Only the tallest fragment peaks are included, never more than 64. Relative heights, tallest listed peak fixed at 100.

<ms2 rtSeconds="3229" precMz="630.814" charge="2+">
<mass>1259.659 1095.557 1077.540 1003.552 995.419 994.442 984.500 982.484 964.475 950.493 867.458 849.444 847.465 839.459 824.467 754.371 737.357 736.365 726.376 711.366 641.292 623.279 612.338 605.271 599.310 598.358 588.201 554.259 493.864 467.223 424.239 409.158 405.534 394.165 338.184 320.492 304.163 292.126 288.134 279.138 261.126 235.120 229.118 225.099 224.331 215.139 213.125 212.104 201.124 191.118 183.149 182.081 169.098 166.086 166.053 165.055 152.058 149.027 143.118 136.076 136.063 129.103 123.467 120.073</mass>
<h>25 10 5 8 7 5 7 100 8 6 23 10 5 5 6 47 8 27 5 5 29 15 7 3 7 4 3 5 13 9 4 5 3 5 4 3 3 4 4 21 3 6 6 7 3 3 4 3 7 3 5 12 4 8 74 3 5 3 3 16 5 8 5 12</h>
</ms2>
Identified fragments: 166.053 = y1 +M[+15.9949], 279.138 = y2 +I, 394.165 = y3 +D, 225.099 = b2 +HS, 338.184 = b3 +L, 467.223 = b4 +E, 554.259 = b5 +S, 641.292 = b6 +S, 754.371 = b7 +L, 867.458 = b8 +I, 982.484 = b9 +D, 1095.557 = b10 +I, 215.139 = y2-CH4SO, 261.126 = y2-H2O, 623.279 = b6-H2O, 736.365 = b7-H2O, 849.444 = b8-H2O, 964.475 = b9-H2O, 1077.540 = b10-H2O, 726.376 = a7, 839.459 = a8, 201.124 = int. SL, 229.118 = int. ID
Assignment: HSLESSLIDIM[+15.9949]
Estimated probability: 0.99
PTMs: oxidation on M11
Molecular formula: C53H89N13O20S
Calculated monoisotopic mass: 1259.6068 Da
Bonds covered: 9 of 10
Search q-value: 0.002
Source protein: Cytoplasmic polyadenylation element-binding protein 4 (CPEB4, Q17RY0)
Organism: Homo sapiens
Observed mass: 1259.613 Da

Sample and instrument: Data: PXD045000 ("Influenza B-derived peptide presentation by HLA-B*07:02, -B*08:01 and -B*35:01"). Organism: Homo sapiens. Cryomilled cell lysis, HLA-I immunoaffinity purification with W6/32, acid elution, RP-HPLC fractionation pooled into 9 pools, iRT peptides spiked; DDA LC-MS/MS on Q Exactive Plus. Recorded for this sample: strain: C1R.B*35:01; material: B-lymphoblastoid cells; genotype: transfected with HLA-B*35:01; treatment: uninfected; extract: HLA class I peptides immunopurified with W6/32 antibody; fraction: pool 6. Peptides analyzed as is, no protease digest.